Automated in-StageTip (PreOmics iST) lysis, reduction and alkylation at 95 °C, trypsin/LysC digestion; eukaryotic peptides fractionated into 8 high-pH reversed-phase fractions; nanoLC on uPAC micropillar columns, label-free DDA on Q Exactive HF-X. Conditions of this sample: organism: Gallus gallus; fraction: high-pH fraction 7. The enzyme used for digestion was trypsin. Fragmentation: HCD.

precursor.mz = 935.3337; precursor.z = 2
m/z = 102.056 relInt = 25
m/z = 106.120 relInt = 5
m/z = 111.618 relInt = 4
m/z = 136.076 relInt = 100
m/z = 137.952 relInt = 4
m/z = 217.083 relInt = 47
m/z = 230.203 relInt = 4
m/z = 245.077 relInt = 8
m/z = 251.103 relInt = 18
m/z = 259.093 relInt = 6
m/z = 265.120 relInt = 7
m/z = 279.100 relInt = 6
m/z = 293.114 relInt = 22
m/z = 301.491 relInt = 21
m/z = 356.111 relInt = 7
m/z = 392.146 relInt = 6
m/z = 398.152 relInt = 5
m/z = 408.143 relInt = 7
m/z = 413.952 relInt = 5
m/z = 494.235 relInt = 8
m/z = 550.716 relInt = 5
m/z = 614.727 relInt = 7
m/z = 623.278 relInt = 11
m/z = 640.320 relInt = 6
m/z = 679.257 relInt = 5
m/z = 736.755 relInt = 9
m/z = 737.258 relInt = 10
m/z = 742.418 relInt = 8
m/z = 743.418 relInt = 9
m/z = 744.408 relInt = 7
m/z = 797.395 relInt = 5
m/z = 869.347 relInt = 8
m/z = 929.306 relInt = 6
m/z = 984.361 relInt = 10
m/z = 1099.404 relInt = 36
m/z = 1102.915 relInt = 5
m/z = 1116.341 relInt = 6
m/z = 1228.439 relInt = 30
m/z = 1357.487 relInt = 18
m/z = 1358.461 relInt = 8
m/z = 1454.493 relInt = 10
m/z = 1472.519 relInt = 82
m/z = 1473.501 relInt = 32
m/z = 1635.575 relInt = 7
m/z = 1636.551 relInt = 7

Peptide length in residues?
The peptide has 16 residues.

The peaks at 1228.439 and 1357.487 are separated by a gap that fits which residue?
A difference of 129.048 is observed; it matches glutamate (E), residue mass 129.043.

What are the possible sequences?
GLGEHEMDDDEEDYES
Confidence: very strong

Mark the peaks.
102.056 imm E; 136.076 imm Y; 217.083 y(2)-H2O; 245.077 int DE; 251.103 int DY-CO; 259.093 int EE; 265.120 int YE-CO; 279.100 int DY; 293.114 int YE; 398.152 y(3); 408.143 int EDY; 494.235 b(5); 614.727 b(11)++; 623.278 b(6); 679.257 b(12)++; 736.755 b(13)++; 737.258 b(13)++ 13C; 869.347 b(8); 984.361 b(9); 1099.404 b(10); 1116.341 y(9); 1228.439 b(11); 1357.487 b(12); 1454.493 b(13)-H2O; 1472.519 b(13); 1635.575 b(14)

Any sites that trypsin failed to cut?
Zero.